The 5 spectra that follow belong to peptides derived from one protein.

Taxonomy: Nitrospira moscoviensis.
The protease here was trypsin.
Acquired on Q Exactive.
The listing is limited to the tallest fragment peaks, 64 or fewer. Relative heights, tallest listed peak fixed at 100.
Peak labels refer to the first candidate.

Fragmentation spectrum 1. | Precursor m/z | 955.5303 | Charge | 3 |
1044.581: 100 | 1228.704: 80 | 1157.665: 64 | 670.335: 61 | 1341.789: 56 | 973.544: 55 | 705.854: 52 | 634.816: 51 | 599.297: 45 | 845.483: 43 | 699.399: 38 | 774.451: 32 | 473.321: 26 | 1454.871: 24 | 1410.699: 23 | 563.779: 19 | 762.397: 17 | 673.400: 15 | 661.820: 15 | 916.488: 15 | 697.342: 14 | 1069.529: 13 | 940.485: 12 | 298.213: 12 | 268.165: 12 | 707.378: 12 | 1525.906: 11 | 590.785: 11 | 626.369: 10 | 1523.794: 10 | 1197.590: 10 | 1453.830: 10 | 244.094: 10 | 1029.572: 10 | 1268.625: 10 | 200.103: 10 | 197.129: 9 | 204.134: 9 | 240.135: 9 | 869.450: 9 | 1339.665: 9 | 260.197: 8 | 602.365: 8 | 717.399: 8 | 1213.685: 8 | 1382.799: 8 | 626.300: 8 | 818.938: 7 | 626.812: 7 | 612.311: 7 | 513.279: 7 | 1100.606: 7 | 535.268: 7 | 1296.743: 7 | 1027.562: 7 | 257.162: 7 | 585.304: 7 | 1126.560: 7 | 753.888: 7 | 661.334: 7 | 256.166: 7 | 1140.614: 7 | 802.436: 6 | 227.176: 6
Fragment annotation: 473.32 y4, 602.37 y5 +E, 673.40 y6 +A, 774.45 y7 +T, 845.48 y8 +A, 973.54 y9 +Q, 1044.58 y10 +A, 1157.67 y11 +I, 1228.70 y12 +A, 1341.79 y13 +L, 1454.87 y14 +I, 1525.91 y15 +A, 257.16 b2 +KQ, 513.28 b4 +QQ, 626.37 b5 +I, 869.45 b7 +NE, 940.49 b8 +A, 1069.53 b9 +E, 535.27 b9++, 1126.56 b10 +G, 563.78 b10++, 1197.59 b11 +A, 599.30 b11++, 1268.63 b12 +A, 634.82 b12++, 1339.67 b13 +A, 670.34 b13++, 1410.70 b14 +A, 705.85 b14++, 1523.79 b15 +I, 762.40 b15++, 818.94 b16++ +L, 1027.56 y10-NH3, 240.14 b2-NH3, 590.79 b11-NH3++, 626.30 b12-NH3++, 661.33 b13-H2O++, 661.82 b13-NH3++, 697.34 b14-NH3++, 753.89 b15-NH3++, 200.10 int AQ, 227.18 int IL, 244.09 int NE, 256.17 int AAI, 298.21 int AIL
Ranked matches:
- KQQQINEAEGAAAAILAIAQATAEGLRK: confident

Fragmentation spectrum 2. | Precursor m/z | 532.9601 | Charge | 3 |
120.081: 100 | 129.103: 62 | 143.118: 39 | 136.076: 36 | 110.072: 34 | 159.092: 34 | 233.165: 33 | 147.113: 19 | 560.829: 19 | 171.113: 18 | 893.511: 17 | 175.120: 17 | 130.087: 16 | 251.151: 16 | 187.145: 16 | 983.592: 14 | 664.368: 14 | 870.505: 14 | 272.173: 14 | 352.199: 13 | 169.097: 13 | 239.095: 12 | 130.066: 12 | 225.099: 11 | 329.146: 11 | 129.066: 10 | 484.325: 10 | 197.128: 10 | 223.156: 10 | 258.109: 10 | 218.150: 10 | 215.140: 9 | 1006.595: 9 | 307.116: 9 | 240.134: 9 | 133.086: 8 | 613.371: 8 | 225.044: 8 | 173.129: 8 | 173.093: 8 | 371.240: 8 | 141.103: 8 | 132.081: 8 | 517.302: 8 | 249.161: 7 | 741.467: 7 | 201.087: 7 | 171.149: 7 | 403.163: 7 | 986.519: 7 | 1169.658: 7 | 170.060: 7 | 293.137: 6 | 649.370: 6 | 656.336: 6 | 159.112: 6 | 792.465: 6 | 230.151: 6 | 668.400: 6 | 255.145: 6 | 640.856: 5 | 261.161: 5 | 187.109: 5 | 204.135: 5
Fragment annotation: 147.11 y1 +K, 218.15 y2 +A, 517.30 y5 +GEL, 664.37 y6 +F, 792.47 y7 +K, 893.51 y8 +T, 1006.60 y9 +I, 1169.66 y10 +Y, 171.11 b2 +VA, 129.10 y1-H2O, 130.09 y1-NH3, 143.12 a2, 329.15 int AEQ, 120.08 imm. F, 136.08 imm. Y
Ranked matches:
- VAEQYITKFGELAK: confident
Probable second peptide in the scan: FLTIHLEKELVPR [z=3] - 175.12 y1, 261.16 b2, 272.17 y2, 371.24 y3, 484.33 y4, 613.37 y5, 741.47 y6, 870.51 y7, 983.59 y8

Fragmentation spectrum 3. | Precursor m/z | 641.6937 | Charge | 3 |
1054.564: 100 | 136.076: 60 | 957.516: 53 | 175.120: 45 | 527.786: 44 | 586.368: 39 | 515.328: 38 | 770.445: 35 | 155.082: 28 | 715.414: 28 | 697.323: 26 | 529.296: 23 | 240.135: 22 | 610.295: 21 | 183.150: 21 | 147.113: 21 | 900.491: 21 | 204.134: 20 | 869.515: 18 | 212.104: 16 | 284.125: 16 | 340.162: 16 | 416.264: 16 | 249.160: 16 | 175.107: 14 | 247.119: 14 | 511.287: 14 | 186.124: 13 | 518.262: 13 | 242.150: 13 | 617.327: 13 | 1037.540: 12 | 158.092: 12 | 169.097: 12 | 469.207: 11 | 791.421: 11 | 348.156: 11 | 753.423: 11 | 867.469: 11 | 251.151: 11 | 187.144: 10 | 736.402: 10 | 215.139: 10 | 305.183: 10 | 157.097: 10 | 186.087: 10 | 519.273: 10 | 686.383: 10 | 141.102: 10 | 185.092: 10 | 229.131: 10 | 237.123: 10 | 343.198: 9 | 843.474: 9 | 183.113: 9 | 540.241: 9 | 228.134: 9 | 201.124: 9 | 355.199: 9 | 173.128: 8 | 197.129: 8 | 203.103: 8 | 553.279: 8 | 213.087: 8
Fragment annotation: 175.12 y1 +R, 416.26 y3 +QL, 515.33 y4 +V, 586.37 y5 +A, 715.41 y6 +E, 843.47 y7 +Q, 900.49 y8 +G, 957.52 y9 +G, 1054.56 y10 +P, 527.79 y10++, 529.30 b5, 770.45 b7 +IQ, 869.52 b8 +V, 158.09 y1-NH3, 1037.54 y10-NH3, 519.27 y10-NH3++, 141.10 b3-H2O++, 511.29 b5-H2O, 753.42 b7-NH3, 155.08 int PG, 186.09 int GQ, 187.14 int TI-CO, 197.13 int VP, 212.10 int PGG, 215.14 int TI, 228.13 int QV, 242.15 int IQ, 340.16 int PGGQ, 343.20 int TIQ, 469.21 int PGGQE, 540.24 int PGGQEA
Ranked matches:
- KVAETIQVPGGQEAVQLR: confident

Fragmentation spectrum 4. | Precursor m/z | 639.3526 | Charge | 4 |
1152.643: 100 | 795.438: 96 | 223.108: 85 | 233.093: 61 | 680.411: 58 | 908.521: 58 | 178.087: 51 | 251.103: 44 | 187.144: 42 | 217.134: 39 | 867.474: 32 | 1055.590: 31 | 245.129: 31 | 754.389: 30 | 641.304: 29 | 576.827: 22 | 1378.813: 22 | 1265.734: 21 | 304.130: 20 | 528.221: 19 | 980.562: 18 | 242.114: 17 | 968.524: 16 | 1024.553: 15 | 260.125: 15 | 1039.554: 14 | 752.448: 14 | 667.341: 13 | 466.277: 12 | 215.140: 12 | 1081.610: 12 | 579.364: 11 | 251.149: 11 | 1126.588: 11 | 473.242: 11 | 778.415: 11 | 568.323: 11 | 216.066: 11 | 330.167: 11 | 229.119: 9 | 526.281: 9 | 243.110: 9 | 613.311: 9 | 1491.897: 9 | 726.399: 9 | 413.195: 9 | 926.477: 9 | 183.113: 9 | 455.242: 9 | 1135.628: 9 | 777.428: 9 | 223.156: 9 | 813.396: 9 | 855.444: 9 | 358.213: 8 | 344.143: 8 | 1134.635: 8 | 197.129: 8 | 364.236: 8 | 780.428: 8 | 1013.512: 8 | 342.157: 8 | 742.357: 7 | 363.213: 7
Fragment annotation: 466.28 y3 +RYK, 579.36 y4 +I, 680.41 y5 +T, 795.44 y6 +D, 908.52 y7 +I, 1055.59 y8 +F, 1152.64 y9 +P, 576.83 y9++, 1265.73 y10 +L, 1378.81 y11 +L, 1491.90 y12 +I, 251.10 b2 +YS, 777.43 y6-H2O, 778.42 y6-NH3, 1134.64 y9-H2O, 233.09 b2-H2O, 304.13 b3-H2O, 223.11 a2, 187.14 int TL-CO, 197.13 int TL-H2O, 215.14 int TL, 217.13 int PF-CO, 223.16 int HI-CO, 229.12 int LD, 242.11 int SAT-H2O, 245.13 int PF, 251.15 int HI, 260.13 int SAT, 330.17 int TLD, 342.16 int GFH, 358.21 int LPF, 364.24 int HIL, 413.20 int AGFH, 455.24 int GFHI, 473.24 int PFID, 1135.63 y9-H2O M+1
Ranked matches:
- YSATLDAGFHILLPFIDTIRYK: confident

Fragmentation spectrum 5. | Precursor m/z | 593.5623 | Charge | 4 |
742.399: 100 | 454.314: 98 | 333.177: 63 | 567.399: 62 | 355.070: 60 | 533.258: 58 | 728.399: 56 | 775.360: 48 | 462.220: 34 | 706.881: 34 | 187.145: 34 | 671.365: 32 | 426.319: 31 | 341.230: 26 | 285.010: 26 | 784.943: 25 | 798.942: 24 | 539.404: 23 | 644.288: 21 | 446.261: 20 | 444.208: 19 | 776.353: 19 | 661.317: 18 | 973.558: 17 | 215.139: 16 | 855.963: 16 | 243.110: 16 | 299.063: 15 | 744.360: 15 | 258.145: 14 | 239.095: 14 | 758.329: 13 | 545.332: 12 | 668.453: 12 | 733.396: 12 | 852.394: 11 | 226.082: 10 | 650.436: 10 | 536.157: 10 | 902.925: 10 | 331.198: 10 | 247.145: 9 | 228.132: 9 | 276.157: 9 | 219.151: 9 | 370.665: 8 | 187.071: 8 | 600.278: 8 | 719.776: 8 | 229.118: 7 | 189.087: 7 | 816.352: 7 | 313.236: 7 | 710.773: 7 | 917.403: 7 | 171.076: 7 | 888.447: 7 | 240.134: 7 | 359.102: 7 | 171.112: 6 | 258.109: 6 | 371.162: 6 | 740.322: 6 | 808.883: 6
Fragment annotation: 276.16 y2 +EK, 333.18 y3 +G, 462.22 y4 +E, 533.26 y5 +A, 661.32 y6 +Q, 775.36 y7 +N, 888.45 y8 +I, 744.36 y14++, 808.88 y15++ +E, 852.39 y16++ +S, 902.93 y17++ +T, 341.23 b3 +RAL, 454.31 b4 +I, 567.40 b5 +L, 668.45 b6 +T, 671.37 b12++, 706.88 b13++ +A, 742.40 b14++ +A, 798.94 b15++ +I, 855.96 b16++ +N, 258.15 y2-H2O, 444.21 y4-H2O, 644.29 y6-NH3, 758.33 y7-NH3, 219.15 b4-NH3++, 650.44 b6-H2O, 733.40 b14-H2O++, 313.24 a3, 426.32 a4, 539.40 a5, 171.08 int TS-H2O, 187.07 int EG, 187.15 int LT-CO, 189.09 int TS, 215.14 int LT, 243.11 int NQ, 258.11 int DAA
Ranked matches:
- RALILTSEGERDAAINQAEGEK: confident

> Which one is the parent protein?
Stomatin-like protein 2 (Stoml, A0A0K2GK56).

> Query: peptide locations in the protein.
YSATLDAGFHILLPFIDTIRYK (40-61), RALILTSEGERDAAINQAEGEK (186-207), KQQQINEAEGAAAAILAIAQATAEGLRK (218-245), KVAETIQVPGGQEAVQLR (245-262), VAEQYITKFGELAK (263-276).

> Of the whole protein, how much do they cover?
103 out of 312 residues (33%).